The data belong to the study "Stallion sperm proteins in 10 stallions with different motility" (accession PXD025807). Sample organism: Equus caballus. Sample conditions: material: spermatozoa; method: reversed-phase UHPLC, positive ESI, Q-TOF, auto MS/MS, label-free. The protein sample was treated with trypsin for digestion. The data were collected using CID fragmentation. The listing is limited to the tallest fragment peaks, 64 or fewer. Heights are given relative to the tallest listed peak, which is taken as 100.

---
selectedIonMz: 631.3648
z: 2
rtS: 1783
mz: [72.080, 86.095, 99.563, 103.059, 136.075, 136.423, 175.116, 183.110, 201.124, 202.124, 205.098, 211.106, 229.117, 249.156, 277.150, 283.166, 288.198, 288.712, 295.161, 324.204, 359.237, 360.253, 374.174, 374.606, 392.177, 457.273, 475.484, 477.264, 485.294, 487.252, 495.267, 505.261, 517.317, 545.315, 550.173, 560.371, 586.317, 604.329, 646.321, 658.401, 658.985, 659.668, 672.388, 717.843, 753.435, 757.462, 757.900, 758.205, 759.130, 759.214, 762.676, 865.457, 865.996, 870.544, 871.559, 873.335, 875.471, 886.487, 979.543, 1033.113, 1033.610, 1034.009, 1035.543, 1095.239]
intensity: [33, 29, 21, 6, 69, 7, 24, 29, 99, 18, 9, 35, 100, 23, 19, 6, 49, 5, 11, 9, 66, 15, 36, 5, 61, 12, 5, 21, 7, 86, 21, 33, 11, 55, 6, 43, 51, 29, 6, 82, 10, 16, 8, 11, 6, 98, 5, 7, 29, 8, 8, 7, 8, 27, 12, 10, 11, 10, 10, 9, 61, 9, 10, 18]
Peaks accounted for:
ion	m/z
immonium V	72.080
immonium L/I	86.095
immonium Y	136.075
y1	175.116
a2	201.124
b2-H2O	211.106
b2	229.117
internal YL-CO	249.156
internal YL	277.150
y2	288.198
y3	359.237
b3-H2O	374.174
b3	392.177
a4	477.264
b4-H2O	487.252
b4	505.261
y8^2	517.317
y4	545.315
b5-H2O	586.317
b5	604.329
y5	658.401
y6	757.462
y7	870.544
y8	1033.610
Rank 1: EVYLVLWAIR
Estimated confidence: 99%
Other contenders: none found
Chemical formula: C62H96N14O14 | Explained intensity: 72% | Bonds covered: 8 of 9 | Source protein: Sperm acrosome developmental regulator (TSC22D4, A0A3Q2GUM4) | Position in protein: 154-163 | Measured neutral mass: 1260.715 Da